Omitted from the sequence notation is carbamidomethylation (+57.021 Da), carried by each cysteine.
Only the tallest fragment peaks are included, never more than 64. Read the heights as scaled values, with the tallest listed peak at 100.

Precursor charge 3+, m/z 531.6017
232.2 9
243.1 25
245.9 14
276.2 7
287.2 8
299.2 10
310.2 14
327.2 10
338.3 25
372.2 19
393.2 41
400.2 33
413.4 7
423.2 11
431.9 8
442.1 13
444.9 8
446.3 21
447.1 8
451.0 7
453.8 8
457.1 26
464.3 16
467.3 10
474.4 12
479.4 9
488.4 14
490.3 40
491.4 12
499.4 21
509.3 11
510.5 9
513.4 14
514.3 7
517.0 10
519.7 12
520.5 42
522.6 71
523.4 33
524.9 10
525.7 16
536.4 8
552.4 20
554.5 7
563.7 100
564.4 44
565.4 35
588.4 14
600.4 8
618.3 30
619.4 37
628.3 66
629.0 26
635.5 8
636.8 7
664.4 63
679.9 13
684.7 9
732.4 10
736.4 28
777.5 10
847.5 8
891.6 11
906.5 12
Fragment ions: 393.2 is y3, 490.3 is y4, 618.3 is y6, 431.9 is b7++, 488.4 is b8++, 517.0 is b9++, 552.4 is b10++, 479.4 is b8-H2O++, 245.9 is y4++ or y2, 525.7 is precursor-H2O+++
First choice: VIDHM[+15.9949]YSIGAPFAR
ID confidence: very strong, 98%
Modified residues: oxidation on M5; Calculated monoisotopic mass: 1591.7817 Da; Precursor error: +1.0 ppm; Explained intensity: 16%; Backbone bonds with an ion: 5 of 13; Species: Cutibacterium granulosum

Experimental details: Origin (species): Cutibacterium granulosum DSM 20700. Enzyme: trypsin. Recorded with CID fragmentation (instrument: Orbitrap Fusion Lumos). Fragments were measured at unit resolution, so match them within 0.5 m/z.